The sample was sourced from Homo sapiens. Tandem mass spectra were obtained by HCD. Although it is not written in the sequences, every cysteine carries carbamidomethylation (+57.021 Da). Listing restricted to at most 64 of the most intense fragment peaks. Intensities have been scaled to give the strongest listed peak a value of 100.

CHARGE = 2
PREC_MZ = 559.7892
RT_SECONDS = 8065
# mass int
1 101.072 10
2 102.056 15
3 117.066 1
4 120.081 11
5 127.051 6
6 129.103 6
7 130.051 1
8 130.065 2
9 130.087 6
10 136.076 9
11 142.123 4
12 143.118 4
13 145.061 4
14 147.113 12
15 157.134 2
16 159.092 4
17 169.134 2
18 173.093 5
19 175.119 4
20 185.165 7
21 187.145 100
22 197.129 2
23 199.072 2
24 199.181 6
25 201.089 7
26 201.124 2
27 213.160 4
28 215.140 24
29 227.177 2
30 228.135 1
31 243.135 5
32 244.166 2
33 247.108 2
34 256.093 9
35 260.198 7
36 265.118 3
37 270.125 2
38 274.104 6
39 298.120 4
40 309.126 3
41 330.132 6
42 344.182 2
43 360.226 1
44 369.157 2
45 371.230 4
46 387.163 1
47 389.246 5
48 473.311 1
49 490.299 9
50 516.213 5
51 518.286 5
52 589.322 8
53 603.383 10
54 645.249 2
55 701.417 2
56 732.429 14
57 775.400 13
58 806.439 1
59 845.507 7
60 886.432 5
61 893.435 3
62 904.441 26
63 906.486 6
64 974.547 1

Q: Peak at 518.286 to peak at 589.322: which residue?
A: The two peaks differ by 71.036; this matches alanine (A), residue mass 71.037.

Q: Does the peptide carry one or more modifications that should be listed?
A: Negative.

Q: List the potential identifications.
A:
- TIEWAEEIK (secure)

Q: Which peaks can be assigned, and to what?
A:
187.145 → a2
904.441 → y7
215.140 → b2
102.056 → imm. E
775.400 → y6
147.113 → y1
589.322 → y5
201.089 → internal AE
260.198 → y2
129.103 → y1-H2O
330.132 → internal AEE
130.087 → y1-NH3
518.286 → y4
516.213 → internal EWAE
886.432 → y7-H2O
243.135 → internal IE
173.093 → internal AE-CO
159.092 → imm. W
371.230 → y3-H2O
197.129 → b2-H2O
344.182 → b3

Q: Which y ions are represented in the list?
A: y1, y2, y4, y5, y6 and y7.

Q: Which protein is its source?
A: Ubiquitin-associated protein 1 (UBAP1, Q9NZ09), residues 62 to 70.

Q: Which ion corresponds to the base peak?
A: Peak at m/z 187.145, assigned a2: the first 2 residues (TI), charge 1+, minus CO.

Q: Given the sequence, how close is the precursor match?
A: The theoretical m/z is 559.7900, which gives an error of -1.5 ppm.